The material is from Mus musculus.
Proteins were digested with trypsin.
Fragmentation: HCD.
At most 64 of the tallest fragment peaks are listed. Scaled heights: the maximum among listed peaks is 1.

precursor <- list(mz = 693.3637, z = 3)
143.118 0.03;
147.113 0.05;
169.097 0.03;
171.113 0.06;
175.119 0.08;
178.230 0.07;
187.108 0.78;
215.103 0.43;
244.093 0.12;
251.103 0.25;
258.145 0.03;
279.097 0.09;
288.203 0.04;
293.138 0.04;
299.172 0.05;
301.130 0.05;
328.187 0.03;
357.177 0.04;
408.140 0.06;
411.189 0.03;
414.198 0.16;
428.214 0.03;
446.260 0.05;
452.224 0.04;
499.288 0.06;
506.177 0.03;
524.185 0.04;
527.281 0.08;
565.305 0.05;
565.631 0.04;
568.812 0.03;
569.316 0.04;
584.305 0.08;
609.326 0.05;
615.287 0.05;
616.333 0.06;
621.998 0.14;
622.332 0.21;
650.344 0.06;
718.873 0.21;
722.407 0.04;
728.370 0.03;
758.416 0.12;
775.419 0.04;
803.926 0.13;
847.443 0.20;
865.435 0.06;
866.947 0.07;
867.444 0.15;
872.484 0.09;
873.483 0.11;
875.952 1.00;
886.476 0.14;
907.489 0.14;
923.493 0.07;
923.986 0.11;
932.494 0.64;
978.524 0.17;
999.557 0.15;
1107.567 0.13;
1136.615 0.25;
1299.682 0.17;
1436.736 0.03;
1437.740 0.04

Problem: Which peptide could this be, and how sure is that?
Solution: DVLGSGIHYHLQNNELLR
Probability: 99%

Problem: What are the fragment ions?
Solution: {"175.119": "y1", "288.203": "y2", "758.416": "y6", "886.476": "y7", "999.557": "y8", "1136.615": "y9", "568.812": "y9²⁺", "1299.682": "y10", "650.344": "y10²⁺", "1436.736": "y11", "718.873": "y11²⁺", "775.419": "y12²⁺", "803.926": "y13²⁺", "847.443": "y14²⁺", "875.952": "y15²⁺", "584.305": "y15³⁺", "932.494": "y16²⁺", "621.998": "y16³⁺", "215.103": "b2", "328.187": "b3", "866.947": "y15-H2O²⁺", "867.444": "y15-NH3²⁺", "923.493": "y16-H2O²⁺", "923.986": "y16-NH3²⁺", "187.108": "a2", "143.118": "internal LG-CO", "171.113": "internal LG", "244.093": "internal NE", "258.145": "internal LGS", "301.130": "internal HY", "357.177": "internal NEL", "569.316": "y9²⁺+i", "622.332": "y16³⁺+i", "1437.740": "y11+i"}